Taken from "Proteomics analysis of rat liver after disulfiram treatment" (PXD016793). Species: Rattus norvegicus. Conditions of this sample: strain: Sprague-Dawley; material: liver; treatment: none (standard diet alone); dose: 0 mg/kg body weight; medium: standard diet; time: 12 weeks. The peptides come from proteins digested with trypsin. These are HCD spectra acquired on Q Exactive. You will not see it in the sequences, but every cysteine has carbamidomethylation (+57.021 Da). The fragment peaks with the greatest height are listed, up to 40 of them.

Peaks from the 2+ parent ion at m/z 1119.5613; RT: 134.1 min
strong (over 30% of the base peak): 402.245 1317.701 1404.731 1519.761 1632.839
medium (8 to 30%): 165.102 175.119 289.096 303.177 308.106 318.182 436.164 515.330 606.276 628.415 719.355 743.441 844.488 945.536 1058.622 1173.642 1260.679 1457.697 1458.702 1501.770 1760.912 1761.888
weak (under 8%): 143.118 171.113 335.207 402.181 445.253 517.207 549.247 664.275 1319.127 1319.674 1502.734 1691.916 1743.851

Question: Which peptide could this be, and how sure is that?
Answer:
* GIFCQIDSGSDLTTDLIVQR: confident

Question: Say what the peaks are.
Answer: y1 (175.119), y2 (303.177), y3 (402.245), y4 (515.330), y5 (628.415), y6 (743.441), y7 (844.488), y8 (945.536), y9 (1058.622), y10 (1173.642), y11 (1260.679), y12 (1317.701), y13 (1404.731), y14 (1519.761), y15 (1632.839), y16 (1760.912), b2 (171.113), b3 (318.182), b5 (606.276), b6 (719.355), y14-NH3 (1502.734), a2 (143.118), int CQ (289.096), int FC (308.106), int CQI (402.181), int FCQ (436.164), int CQID (517.207), int IFCQ (549.247)